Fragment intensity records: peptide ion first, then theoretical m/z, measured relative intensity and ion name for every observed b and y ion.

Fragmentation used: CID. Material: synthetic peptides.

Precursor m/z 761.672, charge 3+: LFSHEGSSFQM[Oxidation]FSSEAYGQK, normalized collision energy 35
243.129 5 b4++
248.132 2 y4++
261.160 23 b2+
275.171 18 y2+
283.650 5 y5++
307.650 8 b5++
332.193 284 y3+
336.161 10 b6++
348.172 14 y6++
348.192 14 b3+
423.193 12 b8++
435.204 23 y8++
485.251 28 b4+
495.256 391 y4+
508.738 64 y9++
560.757 255 b10++
566.293 274 y5+
582.255 287 y10++
614.293 67 b5+
634.274 806 b11++
646.285 311 y11++
671.315 60 b6+
695.336 393 y6+
707.808 749 b12++
719.819 215 y12++
751.324 384 b13++
782.368 690 y7+
794.840 62 b14++
806.851 23 y14++
835.362 60 y15++
845.379 105 b8+
859.362 249 b15++
869.400 999 y8+
894.880 382 b16++
899.883 29 y16++
968.413 155 y17++
976.412 403 b17++
992.447 257 b9+
1011.929 76 y18++
1016.468 762 y9+
1068.952 355 b19++
1085.463 29 y19++
1120.506 241 b10+
1163.504 259 y10+
1267.541 67 b11+
1291.562 26 y11+
1414.610 17 b12+
1438.631 1 y12+
1501.642 7 b13+
1525.663 1 y13+
1788.753 1 b16+

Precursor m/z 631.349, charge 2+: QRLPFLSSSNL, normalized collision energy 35
246.145 141 y2+
285.167 174 b2+
333.177 93 y3+
378.232 15 b6++
398.251 305 b3+
420.209 172 y4+
421.748 35 b7++
465.264 57 b8++
495.304 35 b4+
507.241 537 y5+
565.801 773 b10++
620.325 231 y6+
642.372 330 b5+
755.456 999 b6+
767.393 35 y7+
842.488 410 b7+
864.446 392 y8+
929.520 189 b8+
977.530 208 y9+
1016.552 260 b9+
1130.595 29 b10+
1133.631 4 y10+

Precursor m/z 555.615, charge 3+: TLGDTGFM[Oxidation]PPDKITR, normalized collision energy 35
175.119 50 y1+
195.129 14 y3++
215.139 999 b2+
259.176 13 y4++
272.160 93 b3+
276.167 4 y2+
387.187 275 b4+
389.251 34 y3+
413.743 107 y7++
487.260 161 y8++
488.235 395 b5+
517.346 86 y4+
545.257 662 b6+
560.795 23 y9++
589.305 805 y10++
632.373 38 y5+
638.798 23 b12++
692.325 57 b7+
695.340 164 b13++
697.343 391 y12++
729.425 40 y6+
745.863 45 b14++
826.478 110 y7+
839.360 53 b8+
973.514 19 y8+
1148.493 4 b11+

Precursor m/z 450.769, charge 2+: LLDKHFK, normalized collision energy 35
147.113 50 y1+
227.175 184 b2+
280.171 13 y4++
294.181 193 y2+
304.182 6 b5++
337.685 98 y5++
342.202 139 b3+
377.716 18 b6++
394.227 320 y6++
431.240 307 y3+
470.297 65 b4+
559.335 201 y4+
607.356 41 b5+
674.362 999 y5+
754.425 275 b6+
787.446 130 y6+

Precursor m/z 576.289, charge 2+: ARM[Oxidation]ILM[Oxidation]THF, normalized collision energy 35
166.086 25 y1+
228.146 28 b2+
276.118 11 y4++
301.178 8 b5++
303.145 186 y2+
374.696 48 b6++
375.181 48 b3+
389.202 14 y6++
404.193 131 y3+
425.220 46 b7++
488.265 110 b4+
493.749 999 b8++
540.770 78 y8++
551.228 163 y4+
601.349 179 b5+
664.312 80 y5+
748.384 228 b6+
777.396 25 y6+
849.432 330 b7+
924.432 34 y7+
986.491 64 b8+
1080.533 1 y8+

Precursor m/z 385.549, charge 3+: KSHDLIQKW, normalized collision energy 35
167.100 7 y2++
177.100 11 b3++
205.097 304 y1+
216.134 15 b2+
231.129 70 y3++
234.614 282 b4++
287.671 250 y4++
291.156 710 b5++
333.192 485 y2+
344.213 173 y5++
347.698 727 b6++
353.193 149 b3+
401.727 38 y6++
461.251 970 y3+
468.220 426 b4+
470.256 61 y7++
475.775 539 b8++
513.772 470 y8++
574.335 999 y4+
581.304 149 b5+
687.419 214 y5+
694.388 46 b6+
802.446 27 y6+
822.447 79 b7+

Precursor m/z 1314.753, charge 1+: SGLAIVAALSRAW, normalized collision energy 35
432.235 14 y3+
442.266 39 b5+
519.267 28 y4+
541.334 42 b6+
612.372 67 b7+
632.352 31 y5+
683.409 188 b8+
703.389 47 y6+
774.426 52 y7+
796.493 99 b9+
873.494 55 y8+
883.525 67 b10+
986.578 54 y9+
1039.626 999 b11+
1057.615 109 y10+
1110.663 446 b12+
1170.699 46 y11+
1227.721 27 y12+

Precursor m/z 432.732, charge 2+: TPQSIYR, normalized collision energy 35
175.119 80 y1+
199.108 90 b2+
269.653 1 y4++
327.166 23 b3+
333.682 153 y5++
338.182 164 y2+
382.208 999 y6++
414.198 56 b4+
451.266 92 y3+
527.282 15 b5+
538.298 382 y4+
666.357 357 y5+
690.346 13 b6+
763.410 31 y6+

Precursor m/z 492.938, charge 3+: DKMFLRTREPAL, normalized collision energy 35
132.102 1 y1+
188.088 1 b3++
203.139 3 y2+
244.129 19 b2+
293.171 2 y5++
300.192 12 y3+
318.165 2 b5++
375.170 19 b3+
396.215 8 b6++
421.746 12 y7++
429.234 11 y4+
478.288 40 y8++
522.238 5 b4+
524.790 6 b8++
551.822 168 y9++
585.336 7 y5+
589.311 33 b9++
617.342 999 y10++
635.322 7 b5+
637.837 6 b10++
673.356 100 b11++
681.390 15 y11++
686.383 46 y6+
791.423 1 b6+
842.484 1 y7+
955.568 1 y8+
1048.572 1 b8+
1274.667 1 b10+